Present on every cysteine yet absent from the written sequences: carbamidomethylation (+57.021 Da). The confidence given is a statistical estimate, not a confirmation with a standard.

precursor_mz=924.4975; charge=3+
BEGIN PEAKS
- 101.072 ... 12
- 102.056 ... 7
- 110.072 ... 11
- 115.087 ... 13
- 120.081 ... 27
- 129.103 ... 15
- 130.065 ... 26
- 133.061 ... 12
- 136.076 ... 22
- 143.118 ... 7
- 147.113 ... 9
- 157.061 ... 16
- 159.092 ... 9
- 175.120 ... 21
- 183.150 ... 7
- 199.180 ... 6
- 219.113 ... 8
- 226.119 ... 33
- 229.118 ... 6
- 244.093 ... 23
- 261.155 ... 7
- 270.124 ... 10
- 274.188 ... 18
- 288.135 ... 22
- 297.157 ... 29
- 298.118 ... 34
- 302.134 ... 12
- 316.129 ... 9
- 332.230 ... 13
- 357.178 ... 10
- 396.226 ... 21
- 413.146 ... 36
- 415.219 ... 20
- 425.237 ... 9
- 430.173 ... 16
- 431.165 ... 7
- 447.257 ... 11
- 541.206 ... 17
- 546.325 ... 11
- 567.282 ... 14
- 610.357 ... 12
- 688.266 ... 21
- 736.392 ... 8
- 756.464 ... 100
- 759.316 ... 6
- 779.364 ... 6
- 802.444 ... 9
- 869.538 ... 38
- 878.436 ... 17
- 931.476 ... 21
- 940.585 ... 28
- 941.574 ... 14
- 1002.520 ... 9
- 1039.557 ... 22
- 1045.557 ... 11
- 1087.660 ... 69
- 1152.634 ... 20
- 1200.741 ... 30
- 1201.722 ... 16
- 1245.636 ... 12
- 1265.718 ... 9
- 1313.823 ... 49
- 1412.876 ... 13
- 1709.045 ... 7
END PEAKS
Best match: EWDQFAATNPQAVILFALPIVDGKK
Conf.: 99%
Modifications: none
Formula: C130H199N31O36
Precursor mass error: +0.5 ppm
Explained intensity: 64%
Backbone bonds with an ion: 13 of 24
Protein's organism: Trypanosoma brucei
Peak identities: immonium Q (101.072), a1 (102.056), immonium F (120.081), y1-H2O (129.103), y1 (147.113), immonium W (159.092), internal-FA (219.113), internal-PQ (226.119), internal-DQ (244.093), a2 (288.135), internal-PQA (297.157), b2-H2O (298.118), b2 (316.129), y3 (332.230), internal-PQAV (396.226), b3-H2O (413.146), internal-PIVD (425.237), internal-WDQ (430.173), y4 (447.257), b4-H2O (541.206), y5 (546.325), internal-PIVDGK (610.357), b5-H2O (688.266), y7 (756.464), b6-H2O (759.316), y8 (869.538), y9 (940.585), y10 (1087.660), y11 (1200.741), y12 (1313.823), y13 (1412.876), y16 (1709.045)

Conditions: Species of origin: Trypanosoma brucei. Conditions of this sample: material: cells; time: bloodstream form. Digested with trypsin. Which instrument? Q Exactive. The peak lists were processed by MaxQuant, which moves fragments of known charge to their 1+ m/z.